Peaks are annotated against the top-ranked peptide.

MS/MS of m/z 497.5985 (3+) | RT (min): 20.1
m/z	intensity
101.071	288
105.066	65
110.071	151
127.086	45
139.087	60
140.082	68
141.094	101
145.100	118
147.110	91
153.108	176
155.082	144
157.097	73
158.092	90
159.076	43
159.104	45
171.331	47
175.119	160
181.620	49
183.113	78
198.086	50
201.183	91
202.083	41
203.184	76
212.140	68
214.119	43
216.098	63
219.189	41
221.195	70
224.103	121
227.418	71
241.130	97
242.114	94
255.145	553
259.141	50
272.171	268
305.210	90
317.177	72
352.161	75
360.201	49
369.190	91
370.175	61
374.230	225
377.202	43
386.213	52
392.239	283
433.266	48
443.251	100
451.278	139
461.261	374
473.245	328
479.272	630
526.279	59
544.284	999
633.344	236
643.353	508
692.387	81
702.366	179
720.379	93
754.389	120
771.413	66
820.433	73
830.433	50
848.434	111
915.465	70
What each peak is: y1+ +R 175.119 | y2+ +P 272.171 | y3+ +N 386.213 | y4+ +S 473.245 | y5+ +A 544.284 | y6+ +V 643.353 | y7+ +Q 771.413 | y9+ +GS 915.465 | b1+ +[iTRAQ8plex]-S 392.239 | b2+ +S 479.272 | b4+ +PG 633.344 | b5+ +S 720.379 | b6+ +Q 848.434 | y1-NH3+ 158.092 | y2-NH3+ 255.145 | y3-NH3+ 369.190 | y5-H2O+ 526.279 | y7-NH3+ 754.389 | y7-H2O++ 377.202 | b2-H2O+ 461.261 | b5-H2O+ 702.366 | b6-H2O+ 830.433 | a2+ 451.278 | a5+ 692.387 | int PG-CO 127.086 | int PG 155.082 | int AS 159.076 | int SQ-H2O 198.086 | int SN 202.083 | int SQ 216.098 | int SPG-H2O 224.103 | int SPG 242.114 | immonium Q 101.071 | intact tag 305.210
Top hit: [iTRAQ8plex]-SSPGSQVASNPR, 0.99
PTMs: an iTRAQ 8-plex tag on the N-terminus
Calculated mass: 1489.7792 Da
Precursor mass error: -3.7 ppm
Explained intensity: 73%
Cleavages seen: 11 of 11
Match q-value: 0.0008

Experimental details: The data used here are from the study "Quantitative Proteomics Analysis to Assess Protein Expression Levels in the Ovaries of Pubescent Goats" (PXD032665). Source species: Capra hircus. Conditions of this sample: strain: Anhui white goat; material: ovary; itraq mix: prepubertal and pubertal ovaries. Proteins were proteolysed with trypsin. Acquired on Q Exactive HF.